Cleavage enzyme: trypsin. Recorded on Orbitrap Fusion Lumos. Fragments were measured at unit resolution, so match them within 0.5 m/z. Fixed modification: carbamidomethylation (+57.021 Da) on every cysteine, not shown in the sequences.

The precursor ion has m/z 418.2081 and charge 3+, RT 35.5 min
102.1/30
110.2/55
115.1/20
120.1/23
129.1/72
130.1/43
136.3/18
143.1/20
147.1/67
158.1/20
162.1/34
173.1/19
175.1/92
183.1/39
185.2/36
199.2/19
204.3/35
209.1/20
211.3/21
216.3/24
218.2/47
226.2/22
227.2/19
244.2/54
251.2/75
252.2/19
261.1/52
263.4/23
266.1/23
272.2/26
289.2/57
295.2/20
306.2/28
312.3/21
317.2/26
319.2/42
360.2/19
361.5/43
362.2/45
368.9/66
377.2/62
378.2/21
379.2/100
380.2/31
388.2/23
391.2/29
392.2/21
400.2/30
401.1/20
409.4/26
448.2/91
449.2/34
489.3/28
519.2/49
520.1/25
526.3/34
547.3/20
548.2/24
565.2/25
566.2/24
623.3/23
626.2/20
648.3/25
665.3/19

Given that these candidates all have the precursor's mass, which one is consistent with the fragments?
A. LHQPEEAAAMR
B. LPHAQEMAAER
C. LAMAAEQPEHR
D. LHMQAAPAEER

A - LHQPEEAAAMR. The matched b and y ions number 8 for A, 4 for B, 3 for C and 3 for D.

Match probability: 99%
Marked peaks:
H immonium: 110.2
y_1-NH3: 158.1
y_1: 175.1
b_2: 251.2
y_2: 306.2
y_3-NH3: 360.2
y_3: 377.2
y_3 isotope: 378.2
b_3: 379.2
b_3 isotope: 380.2
y_4: 448.2
y_4 isotope: 449.2
y_5: 519.2
y_6: 648.3